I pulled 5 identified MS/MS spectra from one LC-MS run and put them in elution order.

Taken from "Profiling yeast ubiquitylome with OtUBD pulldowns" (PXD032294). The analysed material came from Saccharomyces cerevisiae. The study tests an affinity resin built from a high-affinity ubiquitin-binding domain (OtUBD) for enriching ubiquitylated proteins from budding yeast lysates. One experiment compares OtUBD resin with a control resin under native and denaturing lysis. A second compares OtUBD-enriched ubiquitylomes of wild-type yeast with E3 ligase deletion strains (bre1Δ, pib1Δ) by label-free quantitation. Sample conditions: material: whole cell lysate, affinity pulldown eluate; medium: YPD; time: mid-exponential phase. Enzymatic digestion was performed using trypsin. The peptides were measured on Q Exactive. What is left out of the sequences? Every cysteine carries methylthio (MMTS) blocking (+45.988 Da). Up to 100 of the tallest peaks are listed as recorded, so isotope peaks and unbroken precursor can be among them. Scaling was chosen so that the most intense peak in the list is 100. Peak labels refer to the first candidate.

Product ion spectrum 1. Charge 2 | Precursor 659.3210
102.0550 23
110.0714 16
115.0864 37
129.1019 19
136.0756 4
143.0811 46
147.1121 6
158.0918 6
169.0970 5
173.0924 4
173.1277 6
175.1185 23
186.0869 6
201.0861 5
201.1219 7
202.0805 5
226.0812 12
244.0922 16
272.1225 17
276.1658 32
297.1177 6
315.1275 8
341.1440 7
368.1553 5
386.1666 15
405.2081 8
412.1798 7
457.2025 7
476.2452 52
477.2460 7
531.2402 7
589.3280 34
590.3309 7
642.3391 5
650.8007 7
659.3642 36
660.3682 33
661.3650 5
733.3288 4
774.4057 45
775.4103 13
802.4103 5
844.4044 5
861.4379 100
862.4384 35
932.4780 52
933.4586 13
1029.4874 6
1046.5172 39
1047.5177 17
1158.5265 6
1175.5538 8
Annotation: [(175.1185, "y1 +R"), (276.1658, "y2 +T"), (405.2081, "y3 +E"), (476.2452, "y4 +A"), (589.3280, "y5 +L"), (774.4057, "y7 +NA"), (861.4379, "y8 +S"), (932.4780, "y9 +A"), (1046.5172, "y10 +N"), (1175.5538, "y11 +E"), (143.0811, "b2 +AA"), (272.1225, "b3 +E"), (386.1666, "b4 +N"), (457.2025, "b5 +A"), (158.0918, "y1-NH3"), (1029.4874, "y10-NH3"), (1158.5265, "y11-NH3"), (368.1553, "b4-H2O"), (115.0864, "a2"), (173.0924, "internal AE-CO"), (186.0869, "internal NA"), (201.0861, "internal AE"), (202.0805, "internal SN"), (226.0812, "internal EN-H2O"), (244.0922, "internal EN"), (297.1177, "internal AEN-H2O"), (315.1275, "internal AEN"), (102.0550, "imm E"), (477.2460, "y4 iso1"), (590.3309, "y5 iso1"), (775.4103, "y7 iso1"), (862.4384, "y8 iso1"), (1047.5177, "y10 iso1")]
Leading candidate: AAENASNALAETR
Est. probability: 99%
Modified residues: none
Cleavages seen: 10 of 12
Protein: Chromatin-remodeling ATPase INO80 (INO80, P53115)
Observed mass: 1316.627 Da

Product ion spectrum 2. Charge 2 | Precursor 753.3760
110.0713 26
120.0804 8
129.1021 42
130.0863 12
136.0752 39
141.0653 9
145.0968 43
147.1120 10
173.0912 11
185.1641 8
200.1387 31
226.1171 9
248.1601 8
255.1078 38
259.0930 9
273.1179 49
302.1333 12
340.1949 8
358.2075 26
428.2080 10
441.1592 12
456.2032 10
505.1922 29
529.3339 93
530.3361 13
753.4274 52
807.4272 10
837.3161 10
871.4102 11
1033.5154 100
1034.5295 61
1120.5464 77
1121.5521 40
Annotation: [(147.1120, "y1 +K"), (529.3339, "y5"), (807.4272, "y7 +YD"), (1033.5154, "y9 +PE"), (1120.5464, "y10 +S"), (273.1179, "b3 +GTN"), (129.1021, "y1-H2O"), (130.0863, "y1-NH3"), (200.1387, "y2-H2O"), (141.0653, "b2-H2O"), (255.1078, "b3-H2O"), (456.2032, "b5-NH3"), (505.1922, "internal PEYD"), (136.0752, "imm Y"), (530.3361, "y5 iso1"), (1121.5521, "y10 iso1")]
Leading candidate: GTNISPEYDPTLAK
Est. probability: 90%
Modified residues: none
Cleavages seen: 6 of 13
Protein: Urea amidolyase (DUR1,2, P32528)
Observed mass: 1504.737 Da

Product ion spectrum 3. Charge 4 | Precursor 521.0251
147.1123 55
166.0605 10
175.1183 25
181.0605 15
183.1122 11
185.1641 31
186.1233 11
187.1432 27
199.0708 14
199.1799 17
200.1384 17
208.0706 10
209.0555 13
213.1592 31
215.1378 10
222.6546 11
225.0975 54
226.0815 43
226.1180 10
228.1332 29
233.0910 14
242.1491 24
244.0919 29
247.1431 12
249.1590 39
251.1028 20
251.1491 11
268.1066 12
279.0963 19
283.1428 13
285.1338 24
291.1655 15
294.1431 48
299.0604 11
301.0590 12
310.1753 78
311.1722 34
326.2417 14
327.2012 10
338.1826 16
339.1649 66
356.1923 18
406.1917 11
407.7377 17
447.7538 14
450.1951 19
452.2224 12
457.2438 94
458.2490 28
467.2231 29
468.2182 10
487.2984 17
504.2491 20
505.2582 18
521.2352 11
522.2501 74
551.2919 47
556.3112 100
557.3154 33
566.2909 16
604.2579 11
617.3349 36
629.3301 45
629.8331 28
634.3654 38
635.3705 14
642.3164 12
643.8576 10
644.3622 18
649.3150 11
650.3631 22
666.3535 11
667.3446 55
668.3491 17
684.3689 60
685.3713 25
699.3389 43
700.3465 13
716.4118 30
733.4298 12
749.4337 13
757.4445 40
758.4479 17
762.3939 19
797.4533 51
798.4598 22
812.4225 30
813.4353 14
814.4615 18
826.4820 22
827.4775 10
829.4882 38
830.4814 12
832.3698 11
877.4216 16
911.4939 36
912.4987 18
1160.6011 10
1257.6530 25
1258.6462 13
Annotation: [(175.1183, "y1 +R"), (487.2984, "y4 +SKP"), (634.3654, "y5 +F"), (733.4298, "y6 +V"), (1160.6011, "y10"), (1257.6530, "y11 +P"), (629.3301, "y11++"), (617.3349, "y5-NH3"), (716.4118, "y6-NH3"), (684.3689, "y12-H2O++"), (249.1590, "a2"), (629.8331, "y11++ iso1"), (635.3705, "y5 iso1"), (1258.6462, "y11 iso1")]
Leading candidate: LYSAFNKPPSNEVFSKPR
Est. probability: 90%
Modified residues: none
Cleavages seen: 6 of 17
Protein: Myosin-4 (MYO4, P32492)
Observed mass: 2080.071 Da

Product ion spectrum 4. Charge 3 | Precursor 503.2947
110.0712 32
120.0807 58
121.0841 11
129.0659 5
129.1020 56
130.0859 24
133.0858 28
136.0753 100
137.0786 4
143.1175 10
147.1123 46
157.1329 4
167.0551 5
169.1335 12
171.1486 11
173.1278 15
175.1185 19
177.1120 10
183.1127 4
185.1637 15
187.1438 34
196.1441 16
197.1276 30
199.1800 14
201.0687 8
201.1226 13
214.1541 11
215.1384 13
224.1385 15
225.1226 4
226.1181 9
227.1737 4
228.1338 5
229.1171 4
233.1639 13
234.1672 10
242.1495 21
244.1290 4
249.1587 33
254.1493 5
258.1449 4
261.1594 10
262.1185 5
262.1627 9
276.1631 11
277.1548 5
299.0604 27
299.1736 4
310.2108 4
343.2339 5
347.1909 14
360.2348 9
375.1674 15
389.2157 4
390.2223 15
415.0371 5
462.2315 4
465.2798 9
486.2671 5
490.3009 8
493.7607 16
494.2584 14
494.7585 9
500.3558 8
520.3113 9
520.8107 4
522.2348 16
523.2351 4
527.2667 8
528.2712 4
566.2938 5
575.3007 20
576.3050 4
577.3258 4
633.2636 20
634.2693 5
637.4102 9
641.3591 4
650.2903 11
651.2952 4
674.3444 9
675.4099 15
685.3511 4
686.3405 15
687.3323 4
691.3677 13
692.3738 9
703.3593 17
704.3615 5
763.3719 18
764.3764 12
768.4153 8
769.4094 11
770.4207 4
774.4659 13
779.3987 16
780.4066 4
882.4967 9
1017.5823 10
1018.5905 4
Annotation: [(147.1123, "y1 +K"), (675.4099, "y6"), (774.4659, "y7 +V"), (1017.5823, "y9 +DK"), (277.1548, "b2 +LY"), (575.3007, "b10++"), (129.1020, "y1-H2O"), (130.0859, "y1-NH3"), (215.1384, "y4-NH3++"), (566.2938, "b10-H2O++"), (249.1587, "a2"), (136.0753, "imm Y"), (137.0786, "imm Y iso1"), (1018.5905, "y9 iso1")]
Leading candidate: LYTIDKVTQSLVK
Est. probability: 99%
Modified residues: none
Cleavages seen: 6 of 12
Protein: Transcriptional regulatory protein SIN3 (SIN3, P22579)
Observed mass: 1506.862 Da
Further peaks fit a co-eluting peptide: KTIFSNIQDIAEK, 3+, precursor 502.94. Ions: y3 347.1909, b4 490.3009, b5 577.3258, b6 691.3677, y6 703.3593

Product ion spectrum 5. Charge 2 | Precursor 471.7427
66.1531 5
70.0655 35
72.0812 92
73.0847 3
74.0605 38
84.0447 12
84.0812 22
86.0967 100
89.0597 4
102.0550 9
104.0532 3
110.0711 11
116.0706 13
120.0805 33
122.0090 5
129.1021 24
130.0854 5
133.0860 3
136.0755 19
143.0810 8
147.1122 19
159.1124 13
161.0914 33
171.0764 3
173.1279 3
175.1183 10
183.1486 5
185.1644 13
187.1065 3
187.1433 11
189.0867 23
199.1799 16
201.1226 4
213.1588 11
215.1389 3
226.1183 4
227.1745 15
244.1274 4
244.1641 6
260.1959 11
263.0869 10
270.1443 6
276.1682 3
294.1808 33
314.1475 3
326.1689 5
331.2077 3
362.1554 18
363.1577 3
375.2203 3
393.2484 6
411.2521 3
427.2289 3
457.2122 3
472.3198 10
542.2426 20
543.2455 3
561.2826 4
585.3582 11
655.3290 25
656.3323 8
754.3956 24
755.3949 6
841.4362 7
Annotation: [(147.1122, "y1 +K"), (294.1808, "y2 +F"), (393.2484, "y3 +V"), (542.2426, "y4 +C"), (655.3290, "y5 +L"), (754.3956, "y6 +V"), (841.4362, "y7 +S"), (189.0867, "b2 +TS"), (129.1021, "y1-H2O"), (130.0854, "y1-NH3"), (276.1682, "y2-H2O"), (171.0764, "b2-H2O"), (270.1443, "b3-H2O"), (74.0605, "a1"), (161.0914, "a2"), (159.1124, "internal SV-CO"), (185.1644, "internal VL-CO"), (187.1065, "internal SV"), (213.1588, "internal VL"), (263.0869, "internal LC"), (362.1554, "internal VLC"), (72.0812, "imm V"), (84.0812, "imm K-NH3"), (86.0967, "imm L/I"), (120.0805, "imm F"), (73.0847, "imm V iso1"), (363.1577, "internal VLC iso1"), (543.2455, "y4 iso1"), (656.3323, "y5 iso1"), (755.3949, "y6 iso1")]
Leading candidate: TSVLCVFK
Est. probability: 99%
Modified residues: only the fixed ones
Cleavages seen: 7 of 7
Protein: YAP1-binding protein 1 (YBP1, P38315)
Observed mass: 941.471 Da